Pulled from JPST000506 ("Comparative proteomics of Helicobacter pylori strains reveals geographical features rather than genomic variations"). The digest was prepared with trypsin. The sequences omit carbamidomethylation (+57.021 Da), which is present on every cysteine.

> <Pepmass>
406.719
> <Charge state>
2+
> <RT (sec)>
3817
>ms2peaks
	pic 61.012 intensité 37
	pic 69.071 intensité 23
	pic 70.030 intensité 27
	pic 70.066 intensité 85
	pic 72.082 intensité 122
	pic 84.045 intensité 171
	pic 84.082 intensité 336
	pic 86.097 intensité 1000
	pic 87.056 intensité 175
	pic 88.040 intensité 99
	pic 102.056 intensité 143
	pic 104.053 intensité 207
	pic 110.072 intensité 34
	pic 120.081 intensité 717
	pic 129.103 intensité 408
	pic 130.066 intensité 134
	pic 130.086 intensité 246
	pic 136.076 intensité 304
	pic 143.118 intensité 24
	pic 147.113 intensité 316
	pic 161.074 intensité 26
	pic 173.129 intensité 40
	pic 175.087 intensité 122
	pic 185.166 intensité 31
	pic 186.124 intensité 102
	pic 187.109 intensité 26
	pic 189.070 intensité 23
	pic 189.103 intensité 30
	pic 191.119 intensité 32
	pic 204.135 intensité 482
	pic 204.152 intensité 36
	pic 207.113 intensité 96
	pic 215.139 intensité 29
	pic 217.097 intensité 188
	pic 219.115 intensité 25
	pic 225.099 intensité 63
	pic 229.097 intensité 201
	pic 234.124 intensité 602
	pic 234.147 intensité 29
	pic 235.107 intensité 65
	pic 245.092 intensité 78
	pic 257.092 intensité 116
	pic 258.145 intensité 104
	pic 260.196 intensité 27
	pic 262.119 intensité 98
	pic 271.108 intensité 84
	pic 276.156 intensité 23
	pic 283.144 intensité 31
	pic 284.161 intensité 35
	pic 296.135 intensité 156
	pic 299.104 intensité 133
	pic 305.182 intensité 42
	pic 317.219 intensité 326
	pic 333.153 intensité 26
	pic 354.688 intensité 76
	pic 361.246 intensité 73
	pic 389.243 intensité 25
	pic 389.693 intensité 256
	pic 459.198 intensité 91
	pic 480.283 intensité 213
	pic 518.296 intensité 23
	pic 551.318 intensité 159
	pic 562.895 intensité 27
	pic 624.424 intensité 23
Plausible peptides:
1) NFAYLGK	0.99
Elemental formula: C39H57N9O10
Share of listed intensity explained: 64%
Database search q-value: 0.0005
Precursor neutral mass: 811.423 Da
Identified fragments:
84.08: imm(K-NH3)
86.10: imm(L/I)
87.06: a1
120.08: imm(F)
129.10: y1-H2O
130.09: y1-NH3
136.08: imm(Y)
147.11: y1
186.12: y2-H2O
187.11: y2-NH3
191.12: FA-CO internal
204.14: y2
207.11: AY-CO internal
219.12: FA internal
234.12: a2
235.11: AY internal
245.09: b2-NH3
262.12: b2
317.22: y3
333.15: b3
480.28: y4
551.32: y5